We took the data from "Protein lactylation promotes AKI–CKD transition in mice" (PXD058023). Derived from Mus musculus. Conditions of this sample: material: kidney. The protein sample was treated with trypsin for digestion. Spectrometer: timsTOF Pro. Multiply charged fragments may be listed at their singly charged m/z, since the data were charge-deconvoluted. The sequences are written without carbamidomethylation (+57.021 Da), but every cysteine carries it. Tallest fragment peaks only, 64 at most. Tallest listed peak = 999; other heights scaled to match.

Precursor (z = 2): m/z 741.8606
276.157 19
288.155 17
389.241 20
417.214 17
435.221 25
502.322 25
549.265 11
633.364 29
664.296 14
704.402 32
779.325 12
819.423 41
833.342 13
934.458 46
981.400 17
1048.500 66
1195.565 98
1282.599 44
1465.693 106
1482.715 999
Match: K(lac)SFNDDAMLIEK (fairly high, 90%)
Molecular formula: C64H103N15O23S
Bonds covered: 10 of 11
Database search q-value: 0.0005
Species: Mus musculus
Order taken from the database: E11-K12
Marked peaks: y2 276.157, b2 288.155, y3 389.241, b3-H2O 417.214, b3 435.221, y4 502.322, b4 549.265, y5 633.364, b5 664.296, y6 704.402, b6 779.325, y7 819.423, b7-NH3 833.342, y8 934.458, b8 981.400, y9 1048.500, y10 1195.565, y11 1282.599, prec 1482.715